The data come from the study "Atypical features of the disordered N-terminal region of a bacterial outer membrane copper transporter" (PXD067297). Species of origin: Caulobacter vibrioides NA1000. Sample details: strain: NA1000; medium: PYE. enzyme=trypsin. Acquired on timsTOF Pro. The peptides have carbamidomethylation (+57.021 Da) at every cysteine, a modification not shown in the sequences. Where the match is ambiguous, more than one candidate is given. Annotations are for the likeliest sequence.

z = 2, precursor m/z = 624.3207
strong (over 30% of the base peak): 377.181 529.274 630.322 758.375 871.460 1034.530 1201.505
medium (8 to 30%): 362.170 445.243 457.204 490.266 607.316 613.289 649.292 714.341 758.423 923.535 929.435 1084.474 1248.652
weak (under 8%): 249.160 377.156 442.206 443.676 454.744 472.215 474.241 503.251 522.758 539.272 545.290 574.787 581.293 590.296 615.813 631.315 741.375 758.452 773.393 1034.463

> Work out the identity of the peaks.
377.181 b3; 490.266 b4; 529.274 y4; 574.787 y9++; 613.289 y5-NH3; 615.813 precursor-NH3++; 630.322 y5; 758.375 y6; 871.460 y7; 1034.530 y8

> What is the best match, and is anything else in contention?
1) VNYIQTPQER, 0.99

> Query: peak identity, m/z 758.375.
m/z 758.375 is due to y6, that is, the last 6 residues (QTPQER), charge 1+.

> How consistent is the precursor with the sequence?
The computed m/z is 624.3226; the error is therefore -3.0 ppm.